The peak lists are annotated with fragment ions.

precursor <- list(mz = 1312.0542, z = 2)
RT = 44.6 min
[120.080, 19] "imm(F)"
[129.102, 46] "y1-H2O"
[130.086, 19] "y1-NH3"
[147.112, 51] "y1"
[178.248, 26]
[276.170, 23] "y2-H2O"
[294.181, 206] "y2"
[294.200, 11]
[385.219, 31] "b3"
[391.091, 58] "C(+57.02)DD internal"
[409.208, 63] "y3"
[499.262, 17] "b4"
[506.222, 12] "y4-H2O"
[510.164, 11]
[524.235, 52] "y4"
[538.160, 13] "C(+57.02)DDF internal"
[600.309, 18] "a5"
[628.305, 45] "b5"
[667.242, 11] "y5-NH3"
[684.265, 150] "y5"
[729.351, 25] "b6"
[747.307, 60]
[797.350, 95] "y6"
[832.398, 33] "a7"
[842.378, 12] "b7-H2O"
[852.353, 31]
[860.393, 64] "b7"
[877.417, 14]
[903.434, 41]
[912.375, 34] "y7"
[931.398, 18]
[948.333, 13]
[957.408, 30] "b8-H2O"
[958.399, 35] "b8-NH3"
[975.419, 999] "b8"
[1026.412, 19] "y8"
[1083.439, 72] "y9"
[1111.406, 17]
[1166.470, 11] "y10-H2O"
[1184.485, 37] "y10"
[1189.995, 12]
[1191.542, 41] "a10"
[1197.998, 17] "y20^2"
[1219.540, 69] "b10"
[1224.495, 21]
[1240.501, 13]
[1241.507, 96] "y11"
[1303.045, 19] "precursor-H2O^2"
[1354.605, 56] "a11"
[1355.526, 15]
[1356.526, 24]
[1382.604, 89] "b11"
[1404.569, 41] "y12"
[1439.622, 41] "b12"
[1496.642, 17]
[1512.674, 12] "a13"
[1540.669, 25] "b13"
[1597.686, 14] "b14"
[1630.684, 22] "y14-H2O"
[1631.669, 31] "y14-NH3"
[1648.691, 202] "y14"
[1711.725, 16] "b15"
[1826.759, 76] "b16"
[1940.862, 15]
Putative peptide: IDRNETMDPFYGTGNDIC(+57.02)DDFK
How sure: 99%
Modifications: carbamidomethylation on C18
Precursor error: -2.4 ppm
Bond coverage: 19 of 21
Precursor neutral mass: 2622.094 Da
Residues whose order the peaks leave open: I1-D2, P9-F10

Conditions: The sample was obtained from Prevotella intermedia ATCC 25611 = DSM 20706. Conditions of this sample: strain: ATCC 25611. Proteins were subjected to digestion with trypsin. Instrument: Orbitrap Fusion Lumos.